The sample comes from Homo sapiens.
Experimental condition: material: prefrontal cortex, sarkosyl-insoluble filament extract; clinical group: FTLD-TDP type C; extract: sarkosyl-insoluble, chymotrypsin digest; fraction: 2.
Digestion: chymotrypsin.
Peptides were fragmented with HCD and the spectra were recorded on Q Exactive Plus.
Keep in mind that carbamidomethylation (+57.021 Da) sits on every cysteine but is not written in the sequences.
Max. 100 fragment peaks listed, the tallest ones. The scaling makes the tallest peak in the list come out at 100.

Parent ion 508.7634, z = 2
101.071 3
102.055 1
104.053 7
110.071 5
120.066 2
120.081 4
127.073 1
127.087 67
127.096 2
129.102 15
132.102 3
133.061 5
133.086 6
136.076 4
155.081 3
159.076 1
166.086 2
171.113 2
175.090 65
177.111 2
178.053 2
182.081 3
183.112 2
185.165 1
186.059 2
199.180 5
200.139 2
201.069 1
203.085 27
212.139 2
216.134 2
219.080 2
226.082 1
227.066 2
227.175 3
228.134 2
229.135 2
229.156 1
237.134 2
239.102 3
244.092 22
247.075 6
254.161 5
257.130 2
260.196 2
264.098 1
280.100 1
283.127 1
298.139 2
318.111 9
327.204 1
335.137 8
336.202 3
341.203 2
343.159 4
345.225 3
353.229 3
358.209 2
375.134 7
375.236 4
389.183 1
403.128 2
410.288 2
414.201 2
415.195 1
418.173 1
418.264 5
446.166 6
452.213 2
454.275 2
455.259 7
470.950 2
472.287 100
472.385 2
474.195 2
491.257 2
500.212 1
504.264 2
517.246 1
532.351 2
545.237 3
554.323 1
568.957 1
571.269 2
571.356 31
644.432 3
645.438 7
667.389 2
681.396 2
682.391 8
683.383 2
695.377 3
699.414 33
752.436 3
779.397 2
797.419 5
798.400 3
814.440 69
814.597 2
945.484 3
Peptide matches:
#1 AMDQVPRVT, 99%
Modified residues: none | Formula: C42H73N13O14S | Precursor error: +0.2 ppm | Observed mass: 1015.512 Da | Stretches of unproven order: none
Explained peaks: 472.287: y4 | 814.440: y7 | 175.090: a2 | 699.414: y6 | 571.356: y5 | 203.085: b2 | 244.092: DQ internal | 318.111: b3 | 682.391: y6-17 | 455.259: y4-17 | 375.134: MDQ internal | 104.053: immonium M | 247.075: MD internal | 446.166: b4 | 254.161: PR internal | 797.419: y7-17 | 343.159: DQV internal | 375.236: y3 | 101.071: immonium Q | 353.229: VPR internal | 545.237: b5 | 945.484: y8 | 798.400: b7 | 341.203: y6-18^2+ | 454.275: y4-18 | 219.080: MD-28 internal | 120.066: y1 | 681.396: y6-18 | 228.134: y4-17^2+ | 358.209: y3-17 | 554.323: y5-17 | 102.055: y1-18 | 418.173: a4 | 517.246: a5